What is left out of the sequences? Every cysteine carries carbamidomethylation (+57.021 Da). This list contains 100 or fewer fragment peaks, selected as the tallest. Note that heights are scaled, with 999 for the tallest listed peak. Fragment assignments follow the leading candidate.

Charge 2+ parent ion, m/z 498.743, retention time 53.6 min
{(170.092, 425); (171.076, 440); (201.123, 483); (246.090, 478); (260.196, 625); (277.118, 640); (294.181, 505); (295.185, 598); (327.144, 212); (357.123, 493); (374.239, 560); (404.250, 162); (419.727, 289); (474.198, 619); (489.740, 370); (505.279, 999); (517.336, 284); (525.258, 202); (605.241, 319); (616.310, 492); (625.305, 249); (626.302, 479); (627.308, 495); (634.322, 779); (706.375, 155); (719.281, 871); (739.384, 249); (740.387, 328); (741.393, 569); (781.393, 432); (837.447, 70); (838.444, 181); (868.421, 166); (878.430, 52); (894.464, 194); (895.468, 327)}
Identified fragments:
246.090,int(MN)
260.196,y2
277.118,int(FE)
374.239,y3
474.198,b4-18
489.740,precursor-18^2
505.279,y4
605.241,b5-18
616.310,y5-18
634.322,y5
719.281,b6-18
781.393,y6
868.421,y7
Matches:
1. QSFEMNLK, confident, 99%
Modified residues: none
Explained intensity: 50%
Bonds covered: 6 of 7
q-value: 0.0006
Source protein: Apolipoprotein B-100 (apoba, A0A1S3SQ44)
Neutral mass: 995.471 Da
Order not shown by the fragments: L7-K8

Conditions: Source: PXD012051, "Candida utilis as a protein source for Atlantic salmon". This one is from Salmo salar. The sample: material: blood plasma. Protein cleavage by trypsin. Note that the instrument was Q Exactive.